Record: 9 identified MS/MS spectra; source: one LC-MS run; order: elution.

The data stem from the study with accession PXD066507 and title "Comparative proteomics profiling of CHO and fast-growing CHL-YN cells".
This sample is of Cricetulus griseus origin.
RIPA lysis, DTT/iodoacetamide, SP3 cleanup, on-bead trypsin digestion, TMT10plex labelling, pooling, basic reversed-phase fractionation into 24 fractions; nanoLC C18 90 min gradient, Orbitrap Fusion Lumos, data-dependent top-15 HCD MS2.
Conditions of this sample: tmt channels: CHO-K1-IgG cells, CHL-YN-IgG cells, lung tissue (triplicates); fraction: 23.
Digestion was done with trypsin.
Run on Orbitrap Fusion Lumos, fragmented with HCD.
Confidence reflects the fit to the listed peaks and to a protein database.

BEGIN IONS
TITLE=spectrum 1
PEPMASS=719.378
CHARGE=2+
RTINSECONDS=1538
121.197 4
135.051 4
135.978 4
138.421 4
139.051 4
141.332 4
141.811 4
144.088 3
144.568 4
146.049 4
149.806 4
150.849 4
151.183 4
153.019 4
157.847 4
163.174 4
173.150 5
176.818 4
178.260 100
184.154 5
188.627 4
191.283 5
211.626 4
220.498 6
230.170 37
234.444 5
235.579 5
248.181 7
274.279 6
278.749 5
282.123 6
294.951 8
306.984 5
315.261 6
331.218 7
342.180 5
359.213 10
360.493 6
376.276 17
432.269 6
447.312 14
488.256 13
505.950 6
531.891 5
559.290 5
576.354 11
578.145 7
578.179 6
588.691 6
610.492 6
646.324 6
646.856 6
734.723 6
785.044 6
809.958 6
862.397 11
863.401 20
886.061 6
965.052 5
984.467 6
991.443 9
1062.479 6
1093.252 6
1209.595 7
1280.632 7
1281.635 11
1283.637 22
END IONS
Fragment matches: 230.170 [tag ion]; 331.218 [a1]; 359.213 [b1]; 376.276 [y1]; 447.312 [y2]; 488.256 [b2]; 559.290 [b3]; 576.354 [y3]; 646.324 [b4]; 862.397 [b6]; 991.443 [b7]; 1062.479 [b8]
Proposed sequence: [+229.1629]-EEASTDEAK[+229.1629], probability 99%
PTMs: a TMT 6/10/11-plex tag on the N-terminus and a TMT 6/10/11-plex tag on K9 | Calculated mass: 1436.7400 Da | Bonds covered: 7 of 8

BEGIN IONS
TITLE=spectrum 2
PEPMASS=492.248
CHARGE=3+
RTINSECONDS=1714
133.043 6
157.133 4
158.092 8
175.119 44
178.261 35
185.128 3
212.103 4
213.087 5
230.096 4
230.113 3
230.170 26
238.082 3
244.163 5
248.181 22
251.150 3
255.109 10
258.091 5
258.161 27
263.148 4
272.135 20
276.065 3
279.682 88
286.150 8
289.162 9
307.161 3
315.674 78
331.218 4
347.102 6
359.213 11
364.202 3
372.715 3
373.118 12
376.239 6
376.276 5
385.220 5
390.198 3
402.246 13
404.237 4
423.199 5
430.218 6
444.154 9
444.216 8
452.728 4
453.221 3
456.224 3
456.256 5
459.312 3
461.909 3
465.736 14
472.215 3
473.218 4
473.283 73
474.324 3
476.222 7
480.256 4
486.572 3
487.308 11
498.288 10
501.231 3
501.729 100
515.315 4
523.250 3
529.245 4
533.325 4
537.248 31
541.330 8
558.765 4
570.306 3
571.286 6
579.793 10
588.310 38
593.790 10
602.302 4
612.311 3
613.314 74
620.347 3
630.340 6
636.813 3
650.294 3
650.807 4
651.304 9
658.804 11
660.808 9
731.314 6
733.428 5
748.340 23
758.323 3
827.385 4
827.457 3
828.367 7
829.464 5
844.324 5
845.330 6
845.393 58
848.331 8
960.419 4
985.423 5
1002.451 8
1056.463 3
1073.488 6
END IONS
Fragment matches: 133.043 [immonium C(cam)]; 157.133 [internal AL-28]; 158.092 [y1-17]; 175.119 [y1]; 185.128 [internal AL]; 213.087 [internal DP]; 230.096 [internal PC[+57.0215]-28]; 230.170 [tag ion]; 258.091 [internal PC[+57.0215]]; 258.161 [b2(2+)]; 272.135 [y2-17]; 276.065 [internal C[+57.0215]D]; 289.162 [y2]; 307.161 [b3-17(2+)]; 315.674 [b3(2+)]; 331.218 [a1]; 347.102 [internal C[+57.0215]DA]; 359.213 [b1]; 364.202 [b4(2+)]; 373.118 [internal DPC[+57.0215]]; 385.220 [y3-17]; 402.246 [y3]; 423.199 [y7(2+)]; 444.154 [internal PC[+57.0215]DA]; 444.216 [b5(2+)]; 456.256 [y4-17]; 473.283 [y4]; 486.572 [precursor-17(3+)]; 498.288 [b2-17]; 501.729 [b6(2+)]; 515.315 [b2]; 537.248 [b7(2+)]; 558.765 [y9(2+)]; 571.286 [y5-17]; 588.310 [y5]; 593.790 [b8(2+)]; 613.314 [b3-17]; 630.340 [b3]; 650.807 [b9(2+)]; 731.314 [y6-17]; 748.340 [y6]; 827.385 [y7-18]; 828.367 [y7-17]; 845.393 [y7]; 960.419 [y8]; 985.423 [b6-17]; 1002.451 [b6]; 1056.463 [b7-17]; 1073.488 [b7]
Proposed sequence: [+229.1629]-ERDPC[+57.0215]DALNR, probability 99%
PTMs: a TMT 6/10/11-plex tag on the N-terminus and carbamidomethylation on C5 | Calculated mass: 1473.7197 Da | Bonds covered: 9 of 9

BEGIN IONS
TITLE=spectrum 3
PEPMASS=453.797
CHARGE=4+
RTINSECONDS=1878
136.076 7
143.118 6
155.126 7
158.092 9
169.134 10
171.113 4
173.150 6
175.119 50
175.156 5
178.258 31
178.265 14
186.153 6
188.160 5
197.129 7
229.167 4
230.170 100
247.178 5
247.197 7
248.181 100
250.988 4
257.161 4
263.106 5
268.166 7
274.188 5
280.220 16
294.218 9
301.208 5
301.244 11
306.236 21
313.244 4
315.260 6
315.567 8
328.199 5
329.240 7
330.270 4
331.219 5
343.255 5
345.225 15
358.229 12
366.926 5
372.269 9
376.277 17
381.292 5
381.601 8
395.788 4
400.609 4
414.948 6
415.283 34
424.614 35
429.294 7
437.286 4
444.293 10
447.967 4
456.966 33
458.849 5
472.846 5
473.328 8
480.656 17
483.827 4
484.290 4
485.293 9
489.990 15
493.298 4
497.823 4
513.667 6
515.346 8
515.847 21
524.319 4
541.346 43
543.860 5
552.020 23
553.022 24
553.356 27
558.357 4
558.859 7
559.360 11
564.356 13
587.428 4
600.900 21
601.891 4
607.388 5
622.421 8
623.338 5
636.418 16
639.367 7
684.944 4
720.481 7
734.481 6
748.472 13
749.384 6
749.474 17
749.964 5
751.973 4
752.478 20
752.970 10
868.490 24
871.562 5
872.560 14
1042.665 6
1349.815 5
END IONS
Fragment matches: 158.092 [y1-17]; 175.119 [y1]; 230.170 [tag ion]; 257.161 [y2-17]; 268.166 [internal PVA]; 274.188 [y2]; 294.218 [b1(2+)]; 315.567 [b2(3+)]; 328.199 [y3-17]; 345.225 [y3]; 381.601 [b4(3+)]; 424.614 [b5(3+)]; 444.293 [y4]; 456.966 [b6(3+)]; 472.846 [b2(2+)]; 489.990 [b7(3+)]; 513.667 [b8(3+)]; 524.319 [y5-17]; 541.346 [y5]; 587.428 [b1]; 636.418 [b5(2+)]; 684.944 [b6(2+)]; 734.481 [b7(2+)]; 868.490 [y8]
Proposed sequence: [+229.1629]-K[+229.1629]K[+229.1629]PTEPVAVR, probability 99%
PTMs: a TMT 6/10/11-plex tag on the N-terminus, a TMT 6/10/11-plex tag on K1 and a TMT 6/10/11-plex tag on K2 | Calculated mass: 1811.1601 Da | Bonds covered: 8 of 9

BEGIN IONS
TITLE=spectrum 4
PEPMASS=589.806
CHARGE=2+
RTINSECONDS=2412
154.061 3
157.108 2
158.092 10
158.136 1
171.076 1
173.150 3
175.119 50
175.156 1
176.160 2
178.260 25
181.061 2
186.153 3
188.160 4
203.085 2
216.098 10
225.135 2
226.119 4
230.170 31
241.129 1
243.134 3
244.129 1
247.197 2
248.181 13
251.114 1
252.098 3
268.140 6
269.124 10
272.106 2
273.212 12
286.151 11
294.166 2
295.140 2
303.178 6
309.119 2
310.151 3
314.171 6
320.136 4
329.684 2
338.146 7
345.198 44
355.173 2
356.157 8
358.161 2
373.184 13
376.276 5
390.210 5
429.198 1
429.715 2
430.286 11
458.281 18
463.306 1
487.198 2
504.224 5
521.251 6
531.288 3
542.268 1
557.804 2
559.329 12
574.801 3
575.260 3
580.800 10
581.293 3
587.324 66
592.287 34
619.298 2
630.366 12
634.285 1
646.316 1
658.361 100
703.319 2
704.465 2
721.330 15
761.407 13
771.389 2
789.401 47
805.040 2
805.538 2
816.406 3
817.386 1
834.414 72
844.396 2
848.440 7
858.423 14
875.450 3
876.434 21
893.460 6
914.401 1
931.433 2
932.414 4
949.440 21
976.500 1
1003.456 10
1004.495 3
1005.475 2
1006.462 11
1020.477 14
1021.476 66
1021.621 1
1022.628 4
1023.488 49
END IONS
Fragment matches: 157.108 [y1-18]; 158.092 [y1-17]; 175.119 [y1]; 203.085 [internal AM]; 216.098 [internal SQ]; 230.170 [tag ion]; 243.134 [internal LE]; 286.151 [y2-17]; 303.178 [y2]; 314.171 [internal LEA]; 345.198 [b1]; 373.184 [y3-17]; 390.210 [y3]; 430.286 [a2]; 458.281 [b2]; 504.224 [y4-17]; 521.251 [y4]; 559.329 [a3]; 575.260 [y5-17]; 580.800 [precursor-18(2+)]; 581.293 [precursor-17(2+)]; 587.324 [b3]; 592.287 [y5]; 630.366 [a4]; 658.361 [b4]; 703.319 [y6-18]; 721.330 [y6]; 761.407 [a5]; 771.389 [b5-18]; 789.401 [b5]; 816.406 [y7-18]; 817.386 [y7-17]; 834.414 [y7]; 848.440 [a6]; 858.423 [b6-18]; 876.434 [b6]; 976.500 [a7]; 1004.495 [b7]
Proposed sequence: [+229.1629]-DLEAMSQR, probability 99%
PTMs: a TMT 6/10/11-plex tag on the N-terminus | Calculated mass: 1177.5964 Da | Bonds covered: 7 of 7

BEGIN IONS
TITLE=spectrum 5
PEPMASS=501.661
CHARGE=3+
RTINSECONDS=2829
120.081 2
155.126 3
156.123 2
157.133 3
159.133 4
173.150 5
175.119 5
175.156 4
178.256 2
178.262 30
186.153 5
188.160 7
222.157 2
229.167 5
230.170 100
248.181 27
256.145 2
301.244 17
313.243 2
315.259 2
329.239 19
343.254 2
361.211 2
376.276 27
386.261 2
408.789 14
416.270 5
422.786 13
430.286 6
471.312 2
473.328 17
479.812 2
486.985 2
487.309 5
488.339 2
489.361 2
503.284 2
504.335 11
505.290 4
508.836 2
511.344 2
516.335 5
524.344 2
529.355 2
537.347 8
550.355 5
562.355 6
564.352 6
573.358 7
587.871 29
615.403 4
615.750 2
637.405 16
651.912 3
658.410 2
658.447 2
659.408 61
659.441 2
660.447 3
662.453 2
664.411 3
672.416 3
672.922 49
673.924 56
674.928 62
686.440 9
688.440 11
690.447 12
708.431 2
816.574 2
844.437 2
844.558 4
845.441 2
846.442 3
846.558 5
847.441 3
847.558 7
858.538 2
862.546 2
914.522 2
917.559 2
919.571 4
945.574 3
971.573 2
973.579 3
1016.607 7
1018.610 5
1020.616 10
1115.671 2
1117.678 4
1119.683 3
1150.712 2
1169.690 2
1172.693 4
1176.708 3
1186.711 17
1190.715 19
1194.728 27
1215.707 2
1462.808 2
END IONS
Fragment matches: 230.170 [tag ion]; 301.244 [a1]; 329.239 [b1]; 376.276 [y1]; 422.786 [b4(2+)]; 430.286 [b2]; 471.312 [b5(2+)]; 487.309 [b3]; 508.836 [y4(2+)]; 516.335 [internal TGK[+229.1629]]; 537.347 [y5(2+)]; 562.355 [y2]; 564.352 [b6(2+)]; 587.871 [y6(2+)]; 659.408 [y3]; 816.574 [a4]; 844.558 [b4]
Proposed sequence: [+229.1629]-VTGK[+229.1629]PWK[+229.1629], probability 99%
PTMs: a TMT 6/10/11-plex tag on the N-terminus, a TMT 6/10/11-plex tag on K4 and a TMT 6/10/11-plex tag on K7 | Calculated mass: 1501.9589 Da | Bonds covered: 6 of 6

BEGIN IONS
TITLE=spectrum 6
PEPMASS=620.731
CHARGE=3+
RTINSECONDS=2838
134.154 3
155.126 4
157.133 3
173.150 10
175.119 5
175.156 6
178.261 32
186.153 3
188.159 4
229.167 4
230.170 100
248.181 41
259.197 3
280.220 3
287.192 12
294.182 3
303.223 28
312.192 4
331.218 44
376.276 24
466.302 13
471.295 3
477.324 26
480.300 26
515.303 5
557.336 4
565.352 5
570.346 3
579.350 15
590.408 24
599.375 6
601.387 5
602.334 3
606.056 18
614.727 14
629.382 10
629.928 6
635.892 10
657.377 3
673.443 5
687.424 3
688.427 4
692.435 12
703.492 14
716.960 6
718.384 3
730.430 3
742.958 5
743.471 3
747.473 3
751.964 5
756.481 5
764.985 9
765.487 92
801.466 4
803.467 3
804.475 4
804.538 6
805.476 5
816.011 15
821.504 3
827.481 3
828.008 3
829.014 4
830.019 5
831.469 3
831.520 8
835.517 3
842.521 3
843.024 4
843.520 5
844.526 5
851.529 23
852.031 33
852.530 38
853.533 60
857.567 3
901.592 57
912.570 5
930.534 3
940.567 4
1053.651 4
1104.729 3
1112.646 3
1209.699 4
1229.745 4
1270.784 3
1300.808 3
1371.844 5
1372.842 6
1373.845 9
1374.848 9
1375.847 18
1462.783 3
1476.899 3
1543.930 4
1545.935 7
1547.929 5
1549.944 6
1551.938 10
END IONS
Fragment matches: 230.170 [tag ion]; 287.192 [y3-17(2+)]; 294.182 [internal PTI-18]; 303.223 [a1]; 312.192 [internal PTI]; 331.218 [b1]; 376.276 [y1]; 471.295 [b5-18(2+)]; 477.324 [y2]; 480.300 [b5(2+)]; 515.303 [b3]; 570.346 [b7-18(2+)]; 579.350 [b7(2+)]; 590.408 [y3]; 602.334 [b4]; 614.727 [precursor-18(3+)]; 629.382 [internal PSSK[+229.1629]]; 629.928 [y7(2+)]; 635.892 [b8(2+)]; 673.443 [y8(2+)]; 692.435 [b9(2+)]; 703.492 [y4]; 716.960 [y9(2+)]; 742.958 [b10(2+)]; 756.481 [y10-18(2+)]; 765.487 [y10(2+)]; 804.538 [y5]; 827.481 [internal PSSK[+229.1629]PT]; 901.592 [y6]; 1270.784 [b8]
Proposed sequence: [+229.1629]-TPSSK[+229.1629]PTILTK[+229.1629], probability 99%
PTMs: a TMT 6/10/11-plex tag on the N-terminus, a TMT 6/10/11-plex tag on K5 and a TMT 6/10/11-plex tag on K11 | Calculated mass: 1859.1700 Da | Bonds covered: 10 of 10
Another precursor seems to contribute: [+229.1629]-K[+229.1629]PM[+15.9949]VVLGSSALQR/3 at m/z 620.71, with 175.119 [y1]; 718.384 [y7]; 831.469 [y8]; 831.520 [b3]; 930.534 [y9]

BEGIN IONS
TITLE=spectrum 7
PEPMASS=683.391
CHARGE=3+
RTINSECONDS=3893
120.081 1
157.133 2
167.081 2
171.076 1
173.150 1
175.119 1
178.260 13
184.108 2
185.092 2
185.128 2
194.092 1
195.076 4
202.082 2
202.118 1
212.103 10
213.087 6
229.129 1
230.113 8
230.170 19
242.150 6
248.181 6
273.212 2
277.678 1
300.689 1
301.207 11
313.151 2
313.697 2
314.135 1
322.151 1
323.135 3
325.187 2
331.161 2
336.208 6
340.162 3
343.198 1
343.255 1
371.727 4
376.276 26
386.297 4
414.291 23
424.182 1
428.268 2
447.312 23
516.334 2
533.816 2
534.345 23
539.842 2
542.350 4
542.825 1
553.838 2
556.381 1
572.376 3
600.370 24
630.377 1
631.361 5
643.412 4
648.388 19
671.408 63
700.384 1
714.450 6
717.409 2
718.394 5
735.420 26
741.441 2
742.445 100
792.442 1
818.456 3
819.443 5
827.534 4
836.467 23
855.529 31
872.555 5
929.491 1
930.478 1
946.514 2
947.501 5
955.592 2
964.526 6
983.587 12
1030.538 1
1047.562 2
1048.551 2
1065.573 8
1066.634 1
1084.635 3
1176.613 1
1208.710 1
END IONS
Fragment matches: 157.133 [internal AL-28]; 185.128 [internal AL]; 202.082 [internal SN]; 202.118 [internal QT-28]; 212.103 [internal QT-18]; 230.113 [internal QT]; 230.170 [tag ion]; 242.150 [internal LQ]; 273.212 [a1]; 301.207 [b1]; 313.151 [internal TQT-18]; 325.187 [internal LQT-18]; 331.161 [internal TQT]; 343.198 [internal LQT]; 376.276 [y1]; 386.297 [a2]; 414.291 [b2]; 447.312 [y2]; 516.334 [y3-18]; 534.345 [y3]; 572.376 [a3]; 600.370 [b3]; 630.377 [y4-18]; 631.361 [y4-17]; 643.412 [a4]; 648.388 [y4]; 671.408 [b4]; 714.450 [a5]; 717.409 [y5-18]; 718.394 [y5-17]; 735.420 [y5]; 742.445 [b5]; 818.456 [y6-18]; 819.443 [y6-17]; 827.534 [a6]; 836.467 [y6]; 855.529 [b6]; 946.514 [y7-18]; 947.501 [y7-17]; 955.592 [a7]; 964.526 [y7]; 983.587 [b7]; 1047.562 [y8-18]; 1048.551 [y8-17]; 1065.573 [y8]; 1066.634 [b8-18]; 1084.635 [b8]; 1176.613 [y9-17]
Proposed sequence: [+229.1629]-AIWAALQTQTSNSAK[+229.1629], probability 99%
PTMs: a TMT 6/10/11-plex tag on the N-terminus and a TMT 6/10/11-plex tag on K15 | Calculated mass: 2047.1468 Da | Bonds covered: 14 of 14

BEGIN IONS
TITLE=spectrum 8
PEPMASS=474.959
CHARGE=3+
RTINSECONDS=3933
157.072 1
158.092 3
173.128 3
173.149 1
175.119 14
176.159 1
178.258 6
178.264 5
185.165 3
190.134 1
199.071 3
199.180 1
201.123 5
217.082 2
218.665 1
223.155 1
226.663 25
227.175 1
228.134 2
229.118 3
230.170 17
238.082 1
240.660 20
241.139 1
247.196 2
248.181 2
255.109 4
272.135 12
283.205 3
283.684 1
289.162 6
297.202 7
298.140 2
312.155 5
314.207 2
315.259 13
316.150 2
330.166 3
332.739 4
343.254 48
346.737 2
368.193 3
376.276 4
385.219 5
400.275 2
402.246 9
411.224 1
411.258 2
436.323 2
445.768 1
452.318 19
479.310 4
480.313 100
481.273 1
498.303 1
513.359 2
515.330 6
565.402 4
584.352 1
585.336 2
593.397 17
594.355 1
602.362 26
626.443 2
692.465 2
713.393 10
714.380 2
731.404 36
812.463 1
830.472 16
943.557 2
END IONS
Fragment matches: 158.092 [y1-17]; 173.128 [internal SL-28]; 175.119 [y1]; 199.071 [internal ES-18]; 199.180 [internal LL-28]; 201.123 [internal SL]; 217.082 [internal ES]; 227.175 [internal LL]; 228.134 [internal LN]; 229.118 [internal VE]; 230.170 [tag ion]; 240.660 [b2(2+)]; 272.135 [y2-17]; 289.162 [y2]; 297.202 [b3(2+)]; 298.140 [internal VES-18]; 312.155 [internal ESL-18]; 314.207 [internal SLL]; 315.259 [a1]; 316.150 [internal VES]; 330.166 [internal ESL]; 343.254 [b1]; 346.737 [b4(2+)]; 385.219 [y3-17]; 402.246 [y3]; 411.258 [b5(2+)]; 445.768 [b6-18(2+)]; 452.318 [a2]; 480.313 [b2]; 498.303 [y4-17]; 515.330 [y4]; 565.402 [a3]; 584.352 [y5-18]; 585.336 [y5-17]; 593.397 [b3]; 602.362 [y5]; 692.465 [b4]; 713.393 [y6-18]; 714.380 [y6-17]; 731.404 [y6]; 812.463 [y7-18]; 830.472 [y7]; 943.557 [y8]
Proposed sequence: [+229.1629]-LHLVESLLNR, probability 99%
PTMs: a TMT 6/10/11-plex tag on the N-terminus | Calculated mass: 1421.8557 Da | Bonds covered: 9 of 9 | Protein: Proteasome adapter and scaffold protein ECM29 (Ecpas, A0A9J7JAL6) | Protein positions: 838-847 | Protein's organism: Cricetulus griseus

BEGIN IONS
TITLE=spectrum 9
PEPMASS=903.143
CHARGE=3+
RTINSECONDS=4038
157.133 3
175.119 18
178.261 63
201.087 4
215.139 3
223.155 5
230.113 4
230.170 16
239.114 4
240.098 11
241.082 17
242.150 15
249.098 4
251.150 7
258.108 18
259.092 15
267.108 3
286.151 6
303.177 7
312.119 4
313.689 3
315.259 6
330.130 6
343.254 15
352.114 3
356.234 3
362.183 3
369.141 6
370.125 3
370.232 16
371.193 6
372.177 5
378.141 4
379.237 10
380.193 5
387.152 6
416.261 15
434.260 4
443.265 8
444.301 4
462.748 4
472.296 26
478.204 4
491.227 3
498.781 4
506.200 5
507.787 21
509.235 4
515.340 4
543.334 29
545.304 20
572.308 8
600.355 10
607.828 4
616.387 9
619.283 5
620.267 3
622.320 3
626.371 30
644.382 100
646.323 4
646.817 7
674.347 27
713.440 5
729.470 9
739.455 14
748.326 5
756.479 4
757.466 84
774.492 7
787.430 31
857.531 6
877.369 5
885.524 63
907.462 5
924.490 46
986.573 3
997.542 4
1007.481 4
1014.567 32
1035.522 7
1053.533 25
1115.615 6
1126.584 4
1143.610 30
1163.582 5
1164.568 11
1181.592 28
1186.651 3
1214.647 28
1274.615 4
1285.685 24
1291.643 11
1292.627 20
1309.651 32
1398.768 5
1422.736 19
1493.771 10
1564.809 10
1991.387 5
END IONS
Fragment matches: 175.119 [y1]; 201.087 [internal EA]; 215.139 [internal TL]; 223.155 [internal HL-28]; 230.113 [internal QE-28]; 230.170 [tag ion]; 239.114 [internal EH-28]; 240.098 [internal QE-18]; 241.082 [internal EE-18]; 242.150 [internal LQ]; 249.098 [internal EH-18]; 251.150 [internal HL]; 258.108 [internal QE]; 259.092 [internal EE]; 267.108 [internal EH]; 286.151 [y2-17]; 303.177 [y2]; 312.119 [internal EEA-18]; 315.259 [a1]; 330.130 [internal EEA]; 343.254 [b1]; 362.183 [internal EHL-18]; 369.141 [internal QEE-18]; 371.193 [internal LQE]; 372.177 [internal LEE]; 380.193 [internal EHL]; 387.152 [internal QEE]; 416.261 [y3]; 444.301 [a2]; 462.748 [y7(2+)]; 472.296 [b2]; 509.235 [internal EHLE]; 515.340 [a3]; 543.334 [b3]; 545.304 [y4]; 616.387 [a4]; 626.371 [b4-18]; 644.382 [b4]; 646.323 [y10-18(2+)]; 646.817 [y10-17(2+)]; 674.347 [y5]; 729.470 [a5]; 739.455 [b5-18]; 757.466 [b5]; 787.430 [y6]; 857.531 [a6]; 885.524 [b6]; 907.462 [y7-17]; 924.490 [y7]; 986.573 [a7]; 997.542 [b7-17]; 1014.567 [b7]; 1035.522 [y8-18]; 1053.533 [y8]; 1115.615 [a8]; 1126.584 [b8-17]; 1143.610 [b8]; 1163.582 [y9-18]; 1164.568 [y9-17]; 1181.592 [y9]; 1186.651 [a9]; 1214.647 [b9]; 1285.685 [b10]; 1291.643 [y10-18]; 1292.627 [y10-17]; 1309.651 [y10]; 1398.768 [b11]; 1422.736 [y11]; 1493.771 [y12]; 1564.809 [y13]
Proposed sequence: [+229.1629]-LEATLQEEAAIQQEHLEELQR, probability 99%
PTMs: a TMT 6/10/11-plex tag on the N-terminus | Calculated mass: 2706.4027 Da | Bonds covered: 20 of 20